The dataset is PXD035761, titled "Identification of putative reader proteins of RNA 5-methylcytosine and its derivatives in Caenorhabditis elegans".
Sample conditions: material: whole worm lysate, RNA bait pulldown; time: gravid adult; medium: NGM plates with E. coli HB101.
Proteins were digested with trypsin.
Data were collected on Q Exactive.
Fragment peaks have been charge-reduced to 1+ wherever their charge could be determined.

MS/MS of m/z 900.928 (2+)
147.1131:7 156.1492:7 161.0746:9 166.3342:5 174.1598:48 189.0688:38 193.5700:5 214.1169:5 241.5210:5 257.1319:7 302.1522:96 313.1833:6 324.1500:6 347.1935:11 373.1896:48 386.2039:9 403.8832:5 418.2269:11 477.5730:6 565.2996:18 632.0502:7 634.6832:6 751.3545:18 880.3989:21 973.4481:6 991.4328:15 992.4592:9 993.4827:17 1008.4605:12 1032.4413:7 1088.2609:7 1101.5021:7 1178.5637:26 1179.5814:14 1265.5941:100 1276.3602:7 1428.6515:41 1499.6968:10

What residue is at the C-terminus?
K = lysine.

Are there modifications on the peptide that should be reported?
The answer is no.

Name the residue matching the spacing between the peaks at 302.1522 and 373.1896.
It works out to 71.0374, which fits alanine (A) (residue mass 71.0371).

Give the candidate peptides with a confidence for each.
GMLAYSGLQEGEFAAEK - 0.99

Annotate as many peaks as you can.
147.1131 -> y1; 161.0746 -> a2; 189.0688 -> b2; 302.1522 -> b3; 347.1935 -> y3; 373.1896 -> b4; 386.2039 -> internal SGLQ; 418.2269 -> y4; 565.2996 -> y5; 751.3545 -> y7; 880.3989 -> y8; 991.4328 -> y9-NH3; 1008.4605 -> y9; 1178.5637 -> y11; 1265.5941 -> y12; 1428.6515 -> y13; 1499.6968 -> y14